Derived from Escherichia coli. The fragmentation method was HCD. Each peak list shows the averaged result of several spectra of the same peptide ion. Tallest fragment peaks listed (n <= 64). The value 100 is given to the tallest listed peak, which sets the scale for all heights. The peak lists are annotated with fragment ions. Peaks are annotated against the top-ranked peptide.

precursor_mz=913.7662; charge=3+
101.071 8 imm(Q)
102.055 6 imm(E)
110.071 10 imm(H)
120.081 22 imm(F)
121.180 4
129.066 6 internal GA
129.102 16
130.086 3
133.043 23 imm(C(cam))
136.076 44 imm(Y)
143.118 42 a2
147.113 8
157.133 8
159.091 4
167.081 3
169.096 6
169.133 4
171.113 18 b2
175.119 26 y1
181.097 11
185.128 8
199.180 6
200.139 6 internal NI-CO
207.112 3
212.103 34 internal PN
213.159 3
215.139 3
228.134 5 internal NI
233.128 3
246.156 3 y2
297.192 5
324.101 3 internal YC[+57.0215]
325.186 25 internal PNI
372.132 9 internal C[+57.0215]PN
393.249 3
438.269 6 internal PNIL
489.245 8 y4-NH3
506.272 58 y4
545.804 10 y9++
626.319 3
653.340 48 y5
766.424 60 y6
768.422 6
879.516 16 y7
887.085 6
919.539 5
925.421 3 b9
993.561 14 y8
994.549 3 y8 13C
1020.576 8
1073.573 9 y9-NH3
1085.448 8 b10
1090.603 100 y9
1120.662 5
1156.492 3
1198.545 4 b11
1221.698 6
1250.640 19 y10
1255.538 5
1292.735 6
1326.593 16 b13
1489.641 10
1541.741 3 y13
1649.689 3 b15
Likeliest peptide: GIEGTQMAHC[+57.0215]LGAYC[+57.0215]PNILFPYAR (very high)
Molecular formula: C121H183N33O34S3
Monoisotopic mass: 2738.2767 Da
Explained intensity: 81%
Bond coverage: 14 of 23
From protein: Protein-export protein SecB (secB, P0AG86)
Position in protein: 88-111
Organism: Escherichia coli